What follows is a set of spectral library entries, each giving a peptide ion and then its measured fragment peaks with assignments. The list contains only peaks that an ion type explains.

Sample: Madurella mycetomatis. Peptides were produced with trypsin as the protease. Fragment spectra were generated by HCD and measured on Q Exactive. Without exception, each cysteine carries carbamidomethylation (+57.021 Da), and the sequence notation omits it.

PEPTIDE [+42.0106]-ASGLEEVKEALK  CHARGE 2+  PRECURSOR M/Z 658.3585
147.113 | 33.3 y1
183.077 | 49.0 b2-H2O
201.087 | 18.3 b2
240.097 | 100.0 b3-H2O
240.134 | 13.0 int SGL-H2O
258.108 | 72.9 b3
258.145 | 11.9 int SGL
300.157 | 17.4 int GLE
329.180 | 9.2 int KEA
331.234 | 14.7 y3
358.158 | 10.0 int EEV
371.192 | 12.1 b4
387.185 | 9.3 int SGLE
429.198 | 17.2 int GLEE
442.269 | 30.6 y4-H2O
460.273 | 36.0 y4
500.233 | 8.3 b5
588.374 | 27.9 y5
687.438 | 25.5 y6
816.480 | 24.2 y7
927.503 | 14.3 y8-H2O
945.518 | 36.4 y8
How sure: 99%

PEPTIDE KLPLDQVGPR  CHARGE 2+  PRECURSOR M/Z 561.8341
158.092 | 4.5 y1-NH3
175.119 | 17.8 y1
183.149 | 16.8 int LP-CO
211.144 | 4.9 int LP
224.175 | 6.0 b2-H2O
242.186 | 4.9 b2
244.093 | 4.2 int DQ
255.144 | 4.5 y2-NH3
272.171 | 3.1 y2
312.165 | 9.5 y3-NH3
326.171 | 8.3 int PLD
329.194 | 10.2 y3
357.176 | 2.5 int LDQ
428.261 | 5.5 y4
441.247 | 11.7 y8++
454.230 | 8.7 int PLDQ
539.297 | 7.3 y5-NH3
553.296 | 4.8 int PLDQV
556.320 | 33.5 y5
671.348 | 36.6 y6
784.431 | 29.4 y7
881.483 | 100.0 y8
994.563 | 9.3 y9
How sure: 99%

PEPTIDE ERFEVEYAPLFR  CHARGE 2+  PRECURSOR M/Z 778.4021
158.093 | 16.0 y1-NH3
175.119 | 100.0 y1
269.125 | 42.3 b2-NH3
286.150 | 15.6 b2
305.159 | 17.9 y2-NH3
515.302 | 23.6 y4-NH3
532.322 | 32.1 y4
713.879 | 33.7 y11++
766.424 | 35.5 y6
769.897 | 21.4 parent-NH3++
790.370 | 30.6 b6
895.476 | 20.6 y7
896.478 | 22.9 y7 iso1
953.442 | 25.7 b7
994.532 | 43.8 y8
1024.474 | 39.2 b8
1104.503 | 20.1 b9-NH3
1206.621 | 27.9 a10
1234.619 | 25.8 b10
How sure: 99%